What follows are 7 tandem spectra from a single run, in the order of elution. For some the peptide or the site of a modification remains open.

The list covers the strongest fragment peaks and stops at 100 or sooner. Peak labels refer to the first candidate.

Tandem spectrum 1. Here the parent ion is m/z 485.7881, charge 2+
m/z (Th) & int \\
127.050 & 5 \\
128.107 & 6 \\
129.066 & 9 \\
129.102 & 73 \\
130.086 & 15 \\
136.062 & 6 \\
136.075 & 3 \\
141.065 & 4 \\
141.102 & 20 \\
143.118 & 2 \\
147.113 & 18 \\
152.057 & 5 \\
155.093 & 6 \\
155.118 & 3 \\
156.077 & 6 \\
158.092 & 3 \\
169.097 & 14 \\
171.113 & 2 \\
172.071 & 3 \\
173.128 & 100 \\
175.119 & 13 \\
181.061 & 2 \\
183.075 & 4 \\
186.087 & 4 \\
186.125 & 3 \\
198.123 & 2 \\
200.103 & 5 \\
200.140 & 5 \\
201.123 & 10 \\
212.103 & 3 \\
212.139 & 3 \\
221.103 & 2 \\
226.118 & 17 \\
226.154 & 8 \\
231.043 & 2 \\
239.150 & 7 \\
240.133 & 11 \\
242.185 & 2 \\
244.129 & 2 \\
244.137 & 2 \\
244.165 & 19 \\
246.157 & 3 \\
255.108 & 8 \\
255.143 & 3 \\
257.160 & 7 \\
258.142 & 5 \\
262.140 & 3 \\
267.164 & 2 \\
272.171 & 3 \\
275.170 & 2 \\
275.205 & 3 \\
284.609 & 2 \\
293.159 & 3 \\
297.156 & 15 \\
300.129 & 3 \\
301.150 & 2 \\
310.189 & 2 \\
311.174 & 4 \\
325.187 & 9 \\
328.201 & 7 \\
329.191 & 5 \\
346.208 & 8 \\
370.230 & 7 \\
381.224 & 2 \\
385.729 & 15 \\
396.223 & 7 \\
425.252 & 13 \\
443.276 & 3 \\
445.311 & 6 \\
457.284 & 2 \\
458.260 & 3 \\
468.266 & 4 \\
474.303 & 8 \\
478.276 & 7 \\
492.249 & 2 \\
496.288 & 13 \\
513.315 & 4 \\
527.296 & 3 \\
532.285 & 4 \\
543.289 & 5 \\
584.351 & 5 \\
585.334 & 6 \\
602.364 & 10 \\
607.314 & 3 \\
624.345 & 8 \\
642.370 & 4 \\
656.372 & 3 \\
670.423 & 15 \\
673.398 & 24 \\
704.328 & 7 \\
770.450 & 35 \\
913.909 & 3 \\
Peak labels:
| m/z | ion |
|---|---|
| 129.102 | y1-H2O |
| 130.086 | y1-NH3 |
| 147.113 | y1 |
| 173.128 | a2 |
| 201.123 | b2 |
| 257.160 | y2-H2O |
| 258.142 | y2-NH3 |
| 275.170 | y2 |
| 297.156 | internal PAQ |
| 346.208 | y3 |
| 385.729 | y7++ |
| 396.223 | internal VPAQ |
| 425.252 | internal PAQK |
| 474.303 | y4 |
| 496.288 | internal PAQKA |
| 585.334 | y5-NH3 |
| 602.364 | y5 |
| 624.345 | internal PAQKAQ |
| 656.372 | y6-NH3 |
| 673.398 | y6 |
| 770.450 | y7 |
Potential peptides:
#1 TVPAQKAQK - near certain, 99%

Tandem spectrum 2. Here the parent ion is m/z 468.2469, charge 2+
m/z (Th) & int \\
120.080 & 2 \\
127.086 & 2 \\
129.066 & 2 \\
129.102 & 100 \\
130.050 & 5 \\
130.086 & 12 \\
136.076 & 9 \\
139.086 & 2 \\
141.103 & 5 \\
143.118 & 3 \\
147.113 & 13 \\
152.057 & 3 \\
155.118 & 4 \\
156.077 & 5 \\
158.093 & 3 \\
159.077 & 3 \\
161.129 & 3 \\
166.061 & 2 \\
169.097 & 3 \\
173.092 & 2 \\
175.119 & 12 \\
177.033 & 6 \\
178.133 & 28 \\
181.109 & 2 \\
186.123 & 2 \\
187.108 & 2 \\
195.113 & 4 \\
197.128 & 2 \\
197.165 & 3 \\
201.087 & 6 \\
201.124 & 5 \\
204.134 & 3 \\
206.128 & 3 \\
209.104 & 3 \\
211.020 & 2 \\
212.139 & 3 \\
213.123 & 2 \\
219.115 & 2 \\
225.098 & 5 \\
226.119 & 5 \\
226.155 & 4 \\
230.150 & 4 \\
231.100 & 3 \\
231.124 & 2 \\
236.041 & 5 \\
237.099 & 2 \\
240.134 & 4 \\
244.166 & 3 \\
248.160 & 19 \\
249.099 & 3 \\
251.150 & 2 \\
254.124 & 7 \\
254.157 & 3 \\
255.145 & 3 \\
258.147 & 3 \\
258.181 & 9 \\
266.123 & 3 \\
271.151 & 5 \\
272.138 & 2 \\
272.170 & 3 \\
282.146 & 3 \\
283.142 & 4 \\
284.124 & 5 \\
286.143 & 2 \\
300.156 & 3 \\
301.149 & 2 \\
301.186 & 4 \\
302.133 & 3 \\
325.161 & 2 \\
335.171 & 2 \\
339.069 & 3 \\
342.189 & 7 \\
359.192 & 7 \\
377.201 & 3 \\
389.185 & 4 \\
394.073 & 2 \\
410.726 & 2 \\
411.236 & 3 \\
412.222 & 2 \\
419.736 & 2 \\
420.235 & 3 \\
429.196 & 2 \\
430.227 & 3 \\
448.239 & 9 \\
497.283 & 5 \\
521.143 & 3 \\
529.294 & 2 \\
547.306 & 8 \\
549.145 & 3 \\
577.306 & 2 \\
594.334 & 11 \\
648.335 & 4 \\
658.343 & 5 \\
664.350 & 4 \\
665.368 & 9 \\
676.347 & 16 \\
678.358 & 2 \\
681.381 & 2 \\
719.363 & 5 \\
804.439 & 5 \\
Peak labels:
| m/z | ion |
|---|---|
| 129.102 | y1-H2O |
| 130.086 | y1-NH3 |
| 147.113 | y1 |
| 230.150 | y2-H2O |
| 248.160 | y2 |
| 282.146 | internal EVA-H2O |
| 284.124 | internal AET-H2O |
| 300.156 | internal EVA |
| 302.133 | internal AET |
| 359.192 | y3-H2O |
| 377.201 | y3 |
| 389.185 | b3 |
| 429.196 | internal EVAE |
| 430.227 | y4-H2O |
| 448.239 | y4 |
| 529.294 | y5-H2O |
| 547.306 | y5 |
| 658.343 | y6-H2O |
| 676.347 | y6 |
| 804.439 | y7 |
Potential peptides:
#1 MKEVAETK - near certain, 98%

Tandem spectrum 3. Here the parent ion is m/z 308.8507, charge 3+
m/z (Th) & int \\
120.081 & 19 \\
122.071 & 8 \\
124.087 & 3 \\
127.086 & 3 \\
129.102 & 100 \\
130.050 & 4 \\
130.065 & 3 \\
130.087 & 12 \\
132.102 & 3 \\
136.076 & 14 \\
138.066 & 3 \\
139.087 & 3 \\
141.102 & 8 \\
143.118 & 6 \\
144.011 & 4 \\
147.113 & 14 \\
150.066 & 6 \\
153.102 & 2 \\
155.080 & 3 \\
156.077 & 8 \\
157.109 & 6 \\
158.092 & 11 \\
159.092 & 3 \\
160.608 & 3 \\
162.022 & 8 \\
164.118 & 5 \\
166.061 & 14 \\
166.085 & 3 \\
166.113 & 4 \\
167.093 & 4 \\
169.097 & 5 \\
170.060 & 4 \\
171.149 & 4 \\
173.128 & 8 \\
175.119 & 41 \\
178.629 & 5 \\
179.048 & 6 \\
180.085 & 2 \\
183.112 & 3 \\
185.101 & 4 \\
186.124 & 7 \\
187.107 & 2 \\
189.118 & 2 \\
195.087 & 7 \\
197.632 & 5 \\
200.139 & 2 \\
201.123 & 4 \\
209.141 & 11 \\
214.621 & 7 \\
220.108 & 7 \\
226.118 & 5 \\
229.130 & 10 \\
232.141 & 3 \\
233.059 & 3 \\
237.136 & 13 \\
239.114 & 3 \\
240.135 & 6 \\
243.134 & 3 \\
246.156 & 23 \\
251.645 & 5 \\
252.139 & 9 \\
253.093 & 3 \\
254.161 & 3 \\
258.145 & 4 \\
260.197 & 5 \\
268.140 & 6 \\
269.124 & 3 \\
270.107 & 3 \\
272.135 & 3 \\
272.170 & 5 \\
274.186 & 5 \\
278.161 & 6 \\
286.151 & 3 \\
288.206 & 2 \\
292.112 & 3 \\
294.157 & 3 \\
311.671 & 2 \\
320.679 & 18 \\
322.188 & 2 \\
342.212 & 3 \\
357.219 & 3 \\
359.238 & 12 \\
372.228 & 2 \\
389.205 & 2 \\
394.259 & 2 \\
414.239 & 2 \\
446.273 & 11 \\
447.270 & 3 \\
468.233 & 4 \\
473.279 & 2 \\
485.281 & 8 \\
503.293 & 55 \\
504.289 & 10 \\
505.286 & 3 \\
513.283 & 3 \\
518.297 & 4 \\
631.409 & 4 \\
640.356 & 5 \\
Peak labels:
| m/z | ion |
|---|---|
| 157.109 | y1-H2O |
| 158.092 | y1-NH3 |
| 169.097 | b2-NH3 |
| 175.119 | y1 |
| 186.124 | b2 |
| 229.130 | y2-NH3 |
| 240.135 | internal GSL-H2O |
| 246.156 | y2 |
| 258.145 | internal GSL |
| 294.157 | internal VHG |
| 311.671 | y6-H2O++ |
| 320.679 | y6++ |
| 342.212 | y3-NH3 |
| 359.238 | y3 |
| 446.273 | y4 |
| 485.281 | y5-H2O |
| 503.293 | y5 |
| 640.356 | y6 |
Potential peptides:
#1 GKVHGSLAR - near certain, 98%

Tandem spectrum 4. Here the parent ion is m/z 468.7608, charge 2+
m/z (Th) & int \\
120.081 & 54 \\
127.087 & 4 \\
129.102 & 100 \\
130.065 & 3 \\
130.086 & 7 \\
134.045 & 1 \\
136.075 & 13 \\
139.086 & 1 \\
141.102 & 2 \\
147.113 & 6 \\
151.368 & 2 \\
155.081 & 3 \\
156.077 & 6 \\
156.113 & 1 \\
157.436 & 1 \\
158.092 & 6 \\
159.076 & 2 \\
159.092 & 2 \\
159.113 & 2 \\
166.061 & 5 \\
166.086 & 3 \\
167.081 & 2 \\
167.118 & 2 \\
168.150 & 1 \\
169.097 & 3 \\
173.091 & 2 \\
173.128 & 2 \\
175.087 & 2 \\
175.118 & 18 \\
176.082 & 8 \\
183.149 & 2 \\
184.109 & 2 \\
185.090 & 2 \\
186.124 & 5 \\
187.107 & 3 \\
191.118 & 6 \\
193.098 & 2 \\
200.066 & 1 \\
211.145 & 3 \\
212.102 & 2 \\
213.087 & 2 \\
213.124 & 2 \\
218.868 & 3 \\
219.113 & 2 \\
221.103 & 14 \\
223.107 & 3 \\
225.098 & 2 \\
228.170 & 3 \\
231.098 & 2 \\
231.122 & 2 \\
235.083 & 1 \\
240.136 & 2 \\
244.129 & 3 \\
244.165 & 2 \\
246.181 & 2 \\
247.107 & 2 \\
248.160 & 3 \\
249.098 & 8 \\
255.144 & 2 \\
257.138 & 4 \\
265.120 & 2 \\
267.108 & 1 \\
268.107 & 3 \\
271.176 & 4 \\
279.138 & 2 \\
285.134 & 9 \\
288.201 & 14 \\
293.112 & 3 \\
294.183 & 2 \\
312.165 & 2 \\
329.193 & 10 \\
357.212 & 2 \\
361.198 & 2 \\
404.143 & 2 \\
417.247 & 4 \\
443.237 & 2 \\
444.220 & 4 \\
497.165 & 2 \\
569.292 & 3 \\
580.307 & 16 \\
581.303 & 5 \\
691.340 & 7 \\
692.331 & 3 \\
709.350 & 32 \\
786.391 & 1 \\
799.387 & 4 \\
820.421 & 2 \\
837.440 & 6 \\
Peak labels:
| m/z | ion |
|---|---|
| 136.075 | immonium Y |
| 158.092 | y1-NH3 |
| 175.118 | y1 |
| 211.145 | b2-NH3 |
| 228.170 | b2 |
| 271.176 | y2-NH3 |
| 288.201 | y2 |
| 357.212 | b3 |
| 417.247 | y3 |
| 580.307 | y4 |
| 691.340 | y5-H2O |
| 709.350 | y5 |
| 820.421 | y6-NH3 |
| 837.440 | y6 |
Potential peptides:
#1 VKEYELR - very likely, 95%

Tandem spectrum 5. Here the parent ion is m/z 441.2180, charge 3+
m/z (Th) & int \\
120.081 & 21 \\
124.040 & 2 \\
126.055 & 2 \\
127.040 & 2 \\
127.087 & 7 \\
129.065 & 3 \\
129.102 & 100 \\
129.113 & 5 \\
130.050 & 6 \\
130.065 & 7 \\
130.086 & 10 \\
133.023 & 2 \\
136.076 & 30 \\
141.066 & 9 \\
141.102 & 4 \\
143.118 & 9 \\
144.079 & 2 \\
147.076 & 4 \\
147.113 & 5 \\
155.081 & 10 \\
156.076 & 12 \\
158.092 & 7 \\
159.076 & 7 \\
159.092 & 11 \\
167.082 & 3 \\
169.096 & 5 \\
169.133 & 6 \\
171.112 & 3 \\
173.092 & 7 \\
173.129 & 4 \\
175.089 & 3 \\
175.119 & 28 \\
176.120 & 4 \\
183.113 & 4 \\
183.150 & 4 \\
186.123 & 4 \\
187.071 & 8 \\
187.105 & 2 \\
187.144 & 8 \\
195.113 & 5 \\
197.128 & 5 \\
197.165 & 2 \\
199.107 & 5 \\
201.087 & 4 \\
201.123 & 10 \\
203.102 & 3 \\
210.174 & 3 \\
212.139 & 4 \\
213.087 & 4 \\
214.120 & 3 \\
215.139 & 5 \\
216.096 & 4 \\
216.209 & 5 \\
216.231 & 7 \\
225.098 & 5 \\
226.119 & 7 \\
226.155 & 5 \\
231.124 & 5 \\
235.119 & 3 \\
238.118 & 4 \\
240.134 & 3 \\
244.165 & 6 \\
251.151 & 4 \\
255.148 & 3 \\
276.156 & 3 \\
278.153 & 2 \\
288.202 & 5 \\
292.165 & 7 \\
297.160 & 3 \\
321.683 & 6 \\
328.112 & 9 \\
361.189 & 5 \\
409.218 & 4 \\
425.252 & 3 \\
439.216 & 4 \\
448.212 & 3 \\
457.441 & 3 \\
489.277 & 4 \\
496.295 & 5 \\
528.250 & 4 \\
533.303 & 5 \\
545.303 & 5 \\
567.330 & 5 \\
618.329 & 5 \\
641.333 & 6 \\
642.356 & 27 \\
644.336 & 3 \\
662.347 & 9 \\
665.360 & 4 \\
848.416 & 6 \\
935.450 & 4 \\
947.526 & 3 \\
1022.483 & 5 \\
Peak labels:
| m/z | ion |
|---|---|
| 129.102 | y1-H2O |
| 129.113 | immonium R |
| 130.086 | y1-NH3 |
| 143.118 | a2 |
| 147.113 | y1 |
| 159.092 | immonium W |
| 171.112 | b2 |
| 533.303 | y4 |
| 644.336 | y5-H2O |
| 662.347 | y5 |
| 848.416 | y6 |
| 935.450 | y7 |
| 1022.483 | y8 |
Potential peptides:
#1 LGESSWEERTK - very likely, 90%

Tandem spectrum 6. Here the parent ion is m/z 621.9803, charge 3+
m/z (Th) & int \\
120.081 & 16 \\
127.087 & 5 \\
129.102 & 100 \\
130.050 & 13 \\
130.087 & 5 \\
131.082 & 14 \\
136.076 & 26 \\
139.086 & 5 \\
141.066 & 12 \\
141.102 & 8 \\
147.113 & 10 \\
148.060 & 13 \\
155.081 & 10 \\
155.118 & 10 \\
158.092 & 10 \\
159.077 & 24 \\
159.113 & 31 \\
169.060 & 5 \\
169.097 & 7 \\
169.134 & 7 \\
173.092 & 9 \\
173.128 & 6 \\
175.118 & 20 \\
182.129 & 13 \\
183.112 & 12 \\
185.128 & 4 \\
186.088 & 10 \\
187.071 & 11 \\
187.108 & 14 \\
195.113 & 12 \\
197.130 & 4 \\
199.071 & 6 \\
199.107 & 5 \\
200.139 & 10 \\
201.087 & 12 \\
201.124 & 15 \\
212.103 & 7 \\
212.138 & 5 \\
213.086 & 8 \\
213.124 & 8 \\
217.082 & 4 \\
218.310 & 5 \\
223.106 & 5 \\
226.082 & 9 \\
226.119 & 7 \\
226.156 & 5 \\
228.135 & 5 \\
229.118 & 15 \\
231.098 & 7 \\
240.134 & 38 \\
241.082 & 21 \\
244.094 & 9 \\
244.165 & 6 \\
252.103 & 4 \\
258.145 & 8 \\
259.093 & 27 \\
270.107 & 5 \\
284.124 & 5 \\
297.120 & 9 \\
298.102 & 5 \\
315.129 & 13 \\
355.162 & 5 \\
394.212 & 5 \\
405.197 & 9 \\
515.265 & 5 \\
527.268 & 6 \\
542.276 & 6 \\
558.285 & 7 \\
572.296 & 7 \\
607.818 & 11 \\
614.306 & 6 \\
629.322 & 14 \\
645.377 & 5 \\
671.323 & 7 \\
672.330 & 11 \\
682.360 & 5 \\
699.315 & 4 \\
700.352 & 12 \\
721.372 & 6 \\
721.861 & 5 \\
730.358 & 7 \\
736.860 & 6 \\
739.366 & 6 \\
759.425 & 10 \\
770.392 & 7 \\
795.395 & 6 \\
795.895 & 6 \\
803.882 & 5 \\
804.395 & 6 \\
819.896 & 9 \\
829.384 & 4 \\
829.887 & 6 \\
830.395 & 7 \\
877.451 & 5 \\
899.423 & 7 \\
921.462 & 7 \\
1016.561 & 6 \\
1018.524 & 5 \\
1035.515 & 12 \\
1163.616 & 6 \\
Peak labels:
| m/z | ion |
|---|---|
| 120.081 | immonium F |
| 130.050 | y1-H2O |
| 131.082 | a2 |
| 141.066 | b2-H2O |
| 148.060 | y1 |
| 159.077 | b2 |
| 240.134 | b3-H2O |
| 258.145 | b3 |
| 259.093 | y2-H2O |
| 297.120 | internal ENA-H2O |
| 315.129 | internal ENA |
| 405.197 | y3 |
| 672.330 | b13-NH3++ |
| 682.360 | y12++ |
| 721.372 | b14-H2O++ |
| 721.861 | b14-NH3++ |
| 730.358 | b14++ |
| 739.366 | y13++ |
| 795.395 | y14-NH3++ |
| 795.895 | y14-NH3++ 13C |
| 803.882 | y14++ |
| 921.462 | y8 |
| 1035.515 | y9 |
| 1163.616 | y10 |
Potential peptides:
#1 ASVENAEKNFRGGVKEE - very likely, 95%

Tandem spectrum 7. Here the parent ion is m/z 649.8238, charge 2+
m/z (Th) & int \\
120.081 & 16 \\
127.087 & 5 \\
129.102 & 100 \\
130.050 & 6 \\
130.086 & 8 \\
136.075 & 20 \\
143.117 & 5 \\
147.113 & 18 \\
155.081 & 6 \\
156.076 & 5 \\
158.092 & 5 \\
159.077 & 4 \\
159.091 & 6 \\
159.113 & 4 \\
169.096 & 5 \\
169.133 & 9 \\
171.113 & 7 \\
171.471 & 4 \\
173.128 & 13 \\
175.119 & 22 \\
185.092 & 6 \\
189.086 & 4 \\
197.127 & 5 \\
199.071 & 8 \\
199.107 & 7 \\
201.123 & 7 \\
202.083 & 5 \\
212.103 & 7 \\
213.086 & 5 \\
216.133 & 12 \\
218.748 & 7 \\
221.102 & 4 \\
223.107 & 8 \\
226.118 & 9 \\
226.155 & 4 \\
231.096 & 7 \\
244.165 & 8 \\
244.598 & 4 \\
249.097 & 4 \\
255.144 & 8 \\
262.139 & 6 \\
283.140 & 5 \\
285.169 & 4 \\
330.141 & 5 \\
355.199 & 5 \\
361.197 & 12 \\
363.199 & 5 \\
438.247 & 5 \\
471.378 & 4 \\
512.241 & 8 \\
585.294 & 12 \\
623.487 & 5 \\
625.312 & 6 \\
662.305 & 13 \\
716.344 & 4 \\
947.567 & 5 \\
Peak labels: no ion series assigned
Potential peptides: unidentified

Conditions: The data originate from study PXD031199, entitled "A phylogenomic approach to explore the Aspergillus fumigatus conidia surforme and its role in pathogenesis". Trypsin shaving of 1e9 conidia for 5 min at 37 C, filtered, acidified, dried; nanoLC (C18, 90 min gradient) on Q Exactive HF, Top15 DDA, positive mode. Sample details: material: conidial surface peptides (trypsin shaving); medium: potato dextrose agar. The proteins were cleaved with trypsin. Data acquired on Q Exactive HF.